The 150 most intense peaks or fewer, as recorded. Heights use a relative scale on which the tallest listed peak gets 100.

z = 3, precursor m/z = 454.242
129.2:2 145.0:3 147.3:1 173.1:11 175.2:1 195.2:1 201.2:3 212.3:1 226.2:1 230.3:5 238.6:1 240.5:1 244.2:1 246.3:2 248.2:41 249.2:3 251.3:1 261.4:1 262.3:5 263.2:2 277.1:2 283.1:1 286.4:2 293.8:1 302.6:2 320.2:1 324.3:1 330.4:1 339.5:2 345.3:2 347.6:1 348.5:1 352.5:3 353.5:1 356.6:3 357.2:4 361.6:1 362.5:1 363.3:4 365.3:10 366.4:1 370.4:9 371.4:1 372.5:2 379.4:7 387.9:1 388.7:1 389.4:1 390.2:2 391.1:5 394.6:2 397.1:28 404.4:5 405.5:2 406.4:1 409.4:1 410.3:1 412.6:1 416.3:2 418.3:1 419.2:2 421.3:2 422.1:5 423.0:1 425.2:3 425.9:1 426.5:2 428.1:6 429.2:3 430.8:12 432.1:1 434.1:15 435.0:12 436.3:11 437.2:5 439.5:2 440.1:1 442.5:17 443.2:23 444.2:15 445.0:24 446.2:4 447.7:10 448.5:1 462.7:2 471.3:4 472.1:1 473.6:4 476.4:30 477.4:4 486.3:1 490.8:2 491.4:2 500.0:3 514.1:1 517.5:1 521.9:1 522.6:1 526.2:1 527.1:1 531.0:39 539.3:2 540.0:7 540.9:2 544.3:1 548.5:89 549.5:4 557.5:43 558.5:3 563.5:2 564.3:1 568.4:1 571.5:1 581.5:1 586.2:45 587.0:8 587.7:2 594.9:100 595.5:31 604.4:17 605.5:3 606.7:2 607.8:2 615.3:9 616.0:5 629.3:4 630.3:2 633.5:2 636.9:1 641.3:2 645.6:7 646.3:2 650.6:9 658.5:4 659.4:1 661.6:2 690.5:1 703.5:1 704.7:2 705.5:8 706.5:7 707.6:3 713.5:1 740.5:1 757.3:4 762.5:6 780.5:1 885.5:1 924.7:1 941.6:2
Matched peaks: [(248.2, "y2+ +TK"), (363.3, "y3+ +D"), (476.4, "y4+ +L"), (604.4, "y5+ +Q"), (531.0, "y9++"), (594.9, "y10++ +Q"), (397.1, "y10+++"), (645.6, "y11++ +T"), (430.8, "y11+++"), (173.1, "b2+ +AT"), (658.5, "b6+"), (757.3, "b7+ +V"), (379.4, "b7++"), (443.2, "b8++ +Q"), (500.0, "b9++ +L"), (557.5, "b10++ +D"), (370.4, "b7-H2O++"), (548.5, "b10-H2O++"), (477.4, "y4+ isotope"), (605.5, "y5+ isotope"), (659.4, "b6+ isotope")]
Likeliest peptide: ATQDKNVQLDTK [99%]
Modified residues: none; Calculated monoisotopic mass: 1359.6994 Da; Source protein: Na(+)-translocating NADH-quinone reductase subunit C (nqrC, A0A6I0QNP5); Species: Bacteroides thetaiotaomicron; Residues whose order the peaks leave open: D4-N6, T11-K12

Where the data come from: Material from Bacteroides thetaiotaomicron was analysed. Experimental condition: strain: 3731. The proteins underwent trypsin digestion. MS2 spectra: CID, acquired on LTQ Orbitrap Classic. MS2 resolution: low (0.5 m/z tolerance).